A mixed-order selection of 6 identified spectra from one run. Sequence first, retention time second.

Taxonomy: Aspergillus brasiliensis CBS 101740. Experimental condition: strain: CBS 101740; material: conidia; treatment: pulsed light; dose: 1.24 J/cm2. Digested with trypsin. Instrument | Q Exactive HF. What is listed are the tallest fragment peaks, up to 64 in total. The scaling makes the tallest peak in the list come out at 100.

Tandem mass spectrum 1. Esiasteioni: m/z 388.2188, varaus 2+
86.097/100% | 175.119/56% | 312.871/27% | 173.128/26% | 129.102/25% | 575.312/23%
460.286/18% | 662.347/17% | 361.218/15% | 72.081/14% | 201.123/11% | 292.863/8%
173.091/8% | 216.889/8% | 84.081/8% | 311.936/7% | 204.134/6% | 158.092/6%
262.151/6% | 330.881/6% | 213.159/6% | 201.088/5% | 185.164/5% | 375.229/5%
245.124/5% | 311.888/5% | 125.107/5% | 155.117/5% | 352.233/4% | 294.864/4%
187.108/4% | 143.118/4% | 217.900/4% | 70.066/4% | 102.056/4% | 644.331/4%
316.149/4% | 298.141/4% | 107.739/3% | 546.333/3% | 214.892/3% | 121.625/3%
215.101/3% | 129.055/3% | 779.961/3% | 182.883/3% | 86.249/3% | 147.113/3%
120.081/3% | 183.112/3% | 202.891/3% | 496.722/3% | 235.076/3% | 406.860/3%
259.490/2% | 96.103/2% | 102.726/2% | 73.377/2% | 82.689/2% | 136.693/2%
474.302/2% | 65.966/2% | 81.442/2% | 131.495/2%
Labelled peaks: y1+ +R at 175.119 | y2+ +S at 262.151 | y3+ +V at 361.218 | y4+ +V at 460.286 | y5+ +D at 575.312 | y6+ +S at 662.347 | b2+ +LS at 201.123 | b3+ +D at 316.149 | y1-NH3+ at 158.092 | y2-NH3+ at 245.124 | y6-H2O+ at 644.331 | b2-H2O+ at 183.112 | b3-H2O+ at 298.141 | a2+ at 173.128 | int. VS at 187.108 | int. DV at 215.101 | imm(V) at 72.081 | imm(L/I) at 86.097
Call: LSDVVSR [very strong]
tR = 14.2 min

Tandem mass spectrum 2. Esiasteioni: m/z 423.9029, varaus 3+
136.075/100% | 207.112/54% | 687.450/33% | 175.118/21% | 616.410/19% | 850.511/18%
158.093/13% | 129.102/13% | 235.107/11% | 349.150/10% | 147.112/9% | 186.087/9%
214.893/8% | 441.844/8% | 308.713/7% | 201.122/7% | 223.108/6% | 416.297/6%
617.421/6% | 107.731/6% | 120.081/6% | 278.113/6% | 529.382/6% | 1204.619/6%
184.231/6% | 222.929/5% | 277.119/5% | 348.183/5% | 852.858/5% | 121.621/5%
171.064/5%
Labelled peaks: y1+ +R at 175.118 | y3+ +LK at 416.297 | y4+ +I at 529.382 | y5+ +S at 616.410 | y5++ at 308.713 | y6+ +A at 687.450 | y7+ +Y at 850.511 | b2+ +AY at 235.107 | b3+ +N at 349.150 | y1-NH3+ at 158.093 | a2+ at 207.112 | int. NA at 186.087 | int. SI at 201.122 | int. YN at 278.113 | imm(Y) at 136.075
Call: AYNAYASILKR [very strong]
tR = 35.9 min

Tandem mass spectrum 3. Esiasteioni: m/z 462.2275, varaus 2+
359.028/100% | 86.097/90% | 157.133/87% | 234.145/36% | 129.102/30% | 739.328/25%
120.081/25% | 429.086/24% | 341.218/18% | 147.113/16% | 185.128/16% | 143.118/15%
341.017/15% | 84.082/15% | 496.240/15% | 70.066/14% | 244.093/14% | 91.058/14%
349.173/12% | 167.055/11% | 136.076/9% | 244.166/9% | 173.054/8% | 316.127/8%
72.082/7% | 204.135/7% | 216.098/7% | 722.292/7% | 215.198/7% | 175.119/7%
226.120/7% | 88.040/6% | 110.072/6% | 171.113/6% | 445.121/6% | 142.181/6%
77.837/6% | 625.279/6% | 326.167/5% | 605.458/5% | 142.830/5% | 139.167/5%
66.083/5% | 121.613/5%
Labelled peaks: y1+ +K at 147.113 | y2+ +S at 234.145 | y3+ +D at 349.173 | y4+ +F at 496.240 | y5+ +E at 625.279 | y6+ +N at 739.328 | b2+ +AL at 185.128 | y1-H2O+ at 129.102 | a2+ at 157.133 | int. NE-CO at 216.098 | int. NE at 244.093 | imm(K-NH3) at 84.082 | imm(L/I) at 86.097 | imm(D) at 88.040 | imm(F) at 120.081
Call: ALNEFDSK [very strong]
tR = 20.9 min

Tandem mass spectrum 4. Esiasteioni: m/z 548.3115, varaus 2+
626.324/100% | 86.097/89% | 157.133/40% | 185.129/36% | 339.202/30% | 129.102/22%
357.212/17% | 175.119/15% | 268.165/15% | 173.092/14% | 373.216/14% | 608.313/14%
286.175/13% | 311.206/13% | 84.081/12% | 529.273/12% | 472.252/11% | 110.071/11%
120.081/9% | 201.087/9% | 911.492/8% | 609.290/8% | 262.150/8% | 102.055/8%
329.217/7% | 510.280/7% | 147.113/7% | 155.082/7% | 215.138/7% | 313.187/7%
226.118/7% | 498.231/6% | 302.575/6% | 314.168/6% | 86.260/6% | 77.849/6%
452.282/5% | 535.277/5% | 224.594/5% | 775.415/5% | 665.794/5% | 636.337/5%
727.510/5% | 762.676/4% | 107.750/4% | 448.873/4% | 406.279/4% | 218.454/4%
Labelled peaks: y1+ +K at 147.113 | y4+ +PNN at 472.252 | y5+ +G at 529.273 | y6+ +P at 626.324 | y9+ +TAI at 911.492 | b2+ +LA at 185.129 | b3+ +T at 286.175 | b4+ +A at 357.212 | y1-H2O+ at 129.102 | b3-H2O+ at 268.165 | b4-H2O+ at 339.202 | b5-H2O+ at 452.282 | a2+ at 157.133 | a4+ at 329.217 | int. PG at 155.082 | int. AT at 173.092 | imm(K-NH3) at 84.081 | imm(L/I) at 86.097
Call: LATAIPGPNNK [very strong]
tR = 25.6 min

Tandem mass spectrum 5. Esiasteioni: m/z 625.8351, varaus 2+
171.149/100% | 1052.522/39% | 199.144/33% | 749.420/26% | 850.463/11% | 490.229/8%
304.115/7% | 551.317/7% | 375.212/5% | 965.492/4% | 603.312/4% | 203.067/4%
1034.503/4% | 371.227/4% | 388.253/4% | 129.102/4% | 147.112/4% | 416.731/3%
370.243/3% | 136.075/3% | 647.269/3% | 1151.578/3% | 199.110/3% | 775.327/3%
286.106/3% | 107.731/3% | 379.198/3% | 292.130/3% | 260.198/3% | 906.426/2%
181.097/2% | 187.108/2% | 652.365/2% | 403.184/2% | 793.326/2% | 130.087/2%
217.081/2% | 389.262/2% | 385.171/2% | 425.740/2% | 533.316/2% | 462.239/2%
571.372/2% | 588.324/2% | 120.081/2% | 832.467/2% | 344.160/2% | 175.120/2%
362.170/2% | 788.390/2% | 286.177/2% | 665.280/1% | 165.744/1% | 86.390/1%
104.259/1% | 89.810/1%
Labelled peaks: y1+ +K at 147.112 | y2+ +L at 260.198 | y3+ +Q at 388.253 | y4+ +Y at 551.317 | y5+ +T at 652.365 | y6+ +P at 749.420 | y6++ at 375.212 | y7+ +T at 850.463 | y7++ at 425.740 | y8+ +D at 965.492 | y9+ +S at 1052.522 | y10+ +V at 1151.578 | b2+ +VV at 199.144 | b3+ +S at 286.177 | y1-H2O+ at 129.102 | y1-NH3+ at 130.087 | y3-H2O+ at 370.243 | y3-NH3+ at 371.227 | y7-H2O+ at 832.467 | y7-H2O++ at 416.731 | y9-H2O+ at 1034.503 | a2+ at 171.149 | int. VS at 187.108 | int. SD at 203.067 | int. DT at 217.081 | int. YQ at 292.130 | int. SDT at 304.115 | int. PTY-H2O at 344.160 | int. PTY at 362.170 | int. VSDT at 403.184 | int. PTYQ at 490.229 | int. PTYQL at 603.312 | imm(Y) at 136.075
Call: VVSDTPTYQLK [very strong]
tR = 31.4 min

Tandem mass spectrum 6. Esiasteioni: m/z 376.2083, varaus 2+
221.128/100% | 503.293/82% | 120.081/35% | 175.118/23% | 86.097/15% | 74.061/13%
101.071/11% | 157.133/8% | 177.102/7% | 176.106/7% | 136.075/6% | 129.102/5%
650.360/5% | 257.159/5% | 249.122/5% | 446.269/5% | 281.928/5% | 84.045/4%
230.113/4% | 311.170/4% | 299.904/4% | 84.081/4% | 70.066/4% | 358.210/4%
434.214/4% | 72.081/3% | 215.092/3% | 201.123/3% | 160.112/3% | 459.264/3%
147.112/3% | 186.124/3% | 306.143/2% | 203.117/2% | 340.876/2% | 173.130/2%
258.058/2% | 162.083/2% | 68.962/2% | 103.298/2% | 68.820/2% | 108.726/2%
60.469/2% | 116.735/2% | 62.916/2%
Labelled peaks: y1+ +R at 175.118 | y4+ +ATV at 446.269 | y5+ +G at 503.293 | y6+ +F at 650.360 | b2+ +TF at 249.122 | b3+ +G at 306.143 | y2-NH3+ at 257.159 | y3-NH3+ at 358.210 | a1+ at 74.061 | a2+ at 221.128 | int. TV at 201.123 | int. GAT at 230.113 | imm(V) at 72.081 | imm(F) at 120.081
Call: TFGATVR [strong]
tR = 16.2 min